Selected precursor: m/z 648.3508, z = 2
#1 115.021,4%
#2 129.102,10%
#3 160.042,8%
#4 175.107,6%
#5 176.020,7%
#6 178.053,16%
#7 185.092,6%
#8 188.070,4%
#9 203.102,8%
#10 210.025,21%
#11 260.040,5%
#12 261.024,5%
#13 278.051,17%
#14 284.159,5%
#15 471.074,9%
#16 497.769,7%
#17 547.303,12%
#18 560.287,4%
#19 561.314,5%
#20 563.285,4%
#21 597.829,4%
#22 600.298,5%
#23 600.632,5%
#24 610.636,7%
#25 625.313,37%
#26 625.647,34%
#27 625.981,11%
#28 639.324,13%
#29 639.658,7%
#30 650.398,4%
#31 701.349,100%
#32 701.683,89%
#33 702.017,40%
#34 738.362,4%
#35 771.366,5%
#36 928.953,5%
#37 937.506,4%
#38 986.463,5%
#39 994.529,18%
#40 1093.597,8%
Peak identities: y5 650.398 | y8 937.506 | y9 994.529 | y9^2 497.769 | y10 1093.597 | y10^2 547.303 | y11^2 597.829 | b2 203.102 | b2-18 185.092 | b3-18 284.159 | a2 175.107
Top hit: TTVGSAEKRAYL
P(correct): 90%
Modified residues: none; Calculated monoisotopic mass: 1294.6881 Da; Precursor mass error: -0.8 ppm; Share of listed intensity explained: 14%; Bond coverage: 5 of 11; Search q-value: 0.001; Protein: Fatty acid synthase (FASN, P49327); Observed mass: 1294.687 Da

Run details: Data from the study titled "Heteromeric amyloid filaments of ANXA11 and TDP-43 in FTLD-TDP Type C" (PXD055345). The sample is from Homo sapiens. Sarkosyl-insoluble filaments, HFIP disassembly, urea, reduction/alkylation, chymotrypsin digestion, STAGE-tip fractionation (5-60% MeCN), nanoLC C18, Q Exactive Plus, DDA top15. Recorded for this sample: material: prefrontal cortex, sarkosyl-insoluble filament extract; clinical group: FTLD-TDP type C; extract: sarkosyl-insoluble, chymotrypsin digest; fraction: 2. Digest: chymotrypsin. Acquired on Q Exactive Plus with HCD.